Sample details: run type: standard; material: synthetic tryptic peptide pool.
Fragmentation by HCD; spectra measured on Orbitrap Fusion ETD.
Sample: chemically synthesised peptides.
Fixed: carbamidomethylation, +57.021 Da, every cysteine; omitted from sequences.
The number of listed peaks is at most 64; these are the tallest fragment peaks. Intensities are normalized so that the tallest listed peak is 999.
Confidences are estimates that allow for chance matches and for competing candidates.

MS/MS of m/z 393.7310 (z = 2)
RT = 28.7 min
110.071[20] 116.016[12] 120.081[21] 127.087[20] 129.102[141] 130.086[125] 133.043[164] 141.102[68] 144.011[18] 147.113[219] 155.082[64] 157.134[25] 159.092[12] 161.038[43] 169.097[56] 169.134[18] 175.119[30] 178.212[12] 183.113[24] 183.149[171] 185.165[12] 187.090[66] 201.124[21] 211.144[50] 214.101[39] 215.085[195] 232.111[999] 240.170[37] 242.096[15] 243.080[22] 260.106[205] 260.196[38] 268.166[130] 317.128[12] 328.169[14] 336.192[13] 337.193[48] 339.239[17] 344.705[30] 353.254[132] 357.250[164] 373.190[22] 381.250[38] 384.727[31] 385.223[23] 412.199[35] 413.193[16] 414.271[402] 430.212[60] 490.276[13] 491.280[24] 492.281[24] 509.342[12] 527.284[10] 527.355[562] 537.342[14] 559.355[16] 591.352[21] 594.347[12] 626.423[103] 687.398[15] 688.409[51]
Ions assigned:
mz,ion
147.11,y1 +K
260.20,y2 +I
357.25,y3 +P
414.27,y4 +G
527.36,y5 +L
626.42,y6 +V
260.11,b2 +CV
373.19,b3 +L
430.21,b4 +G
129.10,y1-H2O
130.09,y1-NH3
339.24,y3-H2O
242.10,b2-H2O
412.20,b4-H2O
133.04,a1
232.11,a2
384.73,p-H2O++
127.09,int(GP-CO)
155.08,int(GP)
183.15,int(PI-CO)
211.14,int(PI)
268.17,int(LGP)
381.25,int(LGPI)
ID: CVLGPIK [99%]
Modifications: only the fixed ones
Molecular formula: C35H63N9O9S
Calculated mass: 785.4469 Da
Precursor error: +0.6 ppm
Intensity explained: 75%
Neutral mass: 785.447 Da
Order not shown by the fragments: none